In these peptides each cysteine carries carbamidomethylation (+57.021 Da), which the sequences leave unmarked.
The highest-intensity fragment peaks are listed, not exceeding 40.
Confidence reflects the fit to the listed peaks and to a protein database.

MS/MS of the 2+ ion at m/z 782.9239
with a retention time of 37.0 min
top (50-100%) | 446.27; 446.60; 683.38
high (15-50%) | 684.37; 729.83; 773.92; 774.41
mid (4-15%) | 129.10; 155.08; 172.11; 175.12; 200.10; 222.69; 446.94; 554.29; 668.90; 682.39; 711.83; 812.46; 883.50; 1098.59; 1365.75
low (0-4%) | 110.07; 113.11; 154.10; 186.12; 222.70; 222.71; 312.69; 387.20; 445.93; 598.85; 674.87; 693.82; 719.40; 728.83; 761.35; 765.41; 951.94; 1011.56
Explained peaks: 175.12 [y1 +R]; 387.20 [y3 +PD]; 684.37 [y6 +PSL]; 812.46 [y7 +K]; 883.50 [y8 +A]; 1011.56 [y9 +Q]; 1098.59 [y10 +S]; 1365.75 [y13 +PGL]; 683.38 [y13 2+]; 200.10 [b2 +QA]; 554.29 [b6]; 674.87 [y13-NH3 2+]; 172.11 [a2]; 773.92 [prec-H2O 2+]; 774.41 [prec-NH3 2+]; 155.08 [internal PG]
Match: QAPGLSQAKPSLPDR (0.99)
Formula: C67H113N21O22
Calculated mass: 1563.8369 Da
Mass error: -2.3 ppm
Protein's organism: Homo sapiens
Stretches of unproven order: Q1-A2, P3-L5, P10-L12, P13-D14

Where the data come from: Species sampled: Homo sapiens. The sample: material: kidney tissue; method: LC-MS/MS, Q Exactive HF. Protease: trypsin. Method used for fragmentation: HCD.